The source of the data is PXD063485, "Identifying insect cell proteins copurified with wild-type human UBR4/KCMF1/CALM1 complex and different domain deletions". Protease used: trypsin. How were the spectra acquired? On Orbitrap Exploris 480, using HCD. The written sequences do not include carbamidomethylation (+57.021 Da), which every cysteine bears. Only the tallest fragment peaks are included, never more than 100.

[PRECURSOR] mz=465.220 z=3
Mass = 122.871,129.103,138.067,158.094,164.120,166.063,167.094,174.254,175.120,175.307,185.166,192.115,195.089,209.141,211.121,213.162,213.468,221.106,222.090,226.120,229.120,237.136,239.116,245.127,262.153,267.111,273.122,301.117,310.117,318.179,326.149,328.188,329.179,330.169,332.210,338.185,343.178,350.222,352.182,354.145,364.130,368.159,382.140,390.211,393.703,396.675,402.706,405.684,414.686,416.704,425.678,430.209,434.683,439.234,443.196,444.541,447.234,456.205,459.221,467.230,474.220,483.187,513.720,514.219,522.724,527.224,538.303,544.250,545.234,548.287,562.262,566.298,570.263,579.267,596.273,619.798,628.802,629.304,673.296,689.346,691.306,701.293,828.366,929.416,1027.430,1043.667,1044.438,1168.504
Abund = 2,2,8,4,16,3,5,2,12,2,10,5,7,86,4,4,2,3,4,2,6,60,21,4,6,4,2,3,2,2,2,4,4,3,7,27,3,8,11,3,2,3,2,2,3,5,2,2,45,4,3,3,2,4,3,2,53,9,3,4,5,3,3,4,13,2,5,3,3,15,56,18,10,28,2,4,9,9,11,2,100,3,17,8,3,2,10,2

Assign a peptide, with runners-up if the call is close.
1) HVLDTHEDGQSR	very strong, 99%

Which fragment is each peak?
158.094: y1-NH3; 175.120: y1; 185.166: internal VL-CO; 209.141: a2; 211.121: internal TH-CO; 213.162: internal VL; 221.106: internal TH-H2O; 229.120: internal LD; 237.136: b2; 239.116: internal TH; 245.127: y2-NH3; 262.153: y2; 267.111: internal HE; 273.122: y5-NH3++; 301.117: internal DGQ; 328.188: internal VLD; 330.169: internal LDT; 332.210: b3-H2O; 343.178: b6-H2O++; 350.222: b3; 352.182: b6++; 354.145: internal DTH; 364.130: internal HED-H2O; 368.159: internal THE; 382.140: internal HED; 390.211: y3; 405.684: y7-H2O++; 414.686: y7++; 416.704: b7++; 430.209: y4-NH3; 447.234: y4; 456.205: y8-H2O++; 459.221: precursor-H2O+++; 467.230: internal LDTH; 474.220: b8++; 483.187: internal DTHE; 513.720: y9-H2O++; 522.724: y9++; 538.303: a5; 544.250: y5-H2O; 545.234: y5-NH3; 548.287: b5-H2O; 562.262: y5; 566.298: b5; 570.263: y10-H2O++; 579.267: y10++; 619.798: y11-H2O++; 628.802: y11++; 629.304: y11++ iso1; 673.296: y6-H2O; 691.306: y6; 828.366: y7; 929.416: y8; 1044.438: y9

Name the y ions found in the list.
y1, y2, y3, y4, y5, y6, y7, y8, y9, y10 and y11.

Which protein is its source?
Zinc finger protein Xfin-like (LOC113504581, A0A7E5WRG6), residues 696 to 707.

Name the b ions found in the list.
b2, b3, b5, b6, b7 and b8.

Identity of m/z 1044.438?
At m/z 1044.438 the ion is y9, which denotes the last 9 residues (DTHEDGQSR), charge 1+.